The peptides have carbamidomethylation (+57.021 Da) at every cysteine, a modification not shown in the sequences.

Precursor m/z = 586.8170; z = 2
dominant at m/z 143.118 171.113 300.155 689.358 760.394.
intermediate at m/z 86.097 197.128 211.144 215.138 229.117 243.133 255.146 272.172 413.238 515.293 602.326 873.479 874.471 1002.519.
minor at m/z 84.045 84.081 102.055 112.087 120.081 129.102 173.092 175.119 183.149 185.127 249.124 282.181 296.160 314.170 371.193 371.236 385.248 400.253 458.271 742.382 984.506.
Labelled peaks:
ion	m/z
y(1)	175.119
y(2)	272.172
y(3)	371.236
y(4)	458.271
y(5)	515.293
y(6)	602.326
y(7)	689.358
y(8)	760.394
y(9)	873.479
y(10)	1002.519
b(2)	171.113
b(3)	300.155
b(4)	413.238
y(2)-NH3	255.146
y(8)-H2O	742.382
y(10)-H2O	984.506
a(2)	143.118
int. IA	185.127
int. VP	197.128
int. EI-CO	215.138
int. VE	229.117
int. EI	243.133
int. EIA-H2O	296.160
int. EIA	314.170
immonium E-H2O	84.045
immonium L/I	86.097
immonium E	102.055
immonium R-NH3	112.087
Suggested sequence: AVEIASSGSVPR (0.99)
Mods: none; Formula: C49H85N15O18; Monoisotopic mass: 1171.6197 Da; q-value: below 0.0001; Protein's organism: Myxococcus xanthus; Neutral mass: 1171.619 Da; Order not fixed by the main ion series: A1-V2

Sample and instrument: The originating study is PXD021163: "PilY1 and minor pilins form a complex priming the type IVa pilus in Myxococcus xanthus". The sample under study is from Myxococcus xanthus DK 1622. Conditions of this sample: strain: DK1622 derivative. Digestion: trypsin. Acquisition was done on Q Exactive.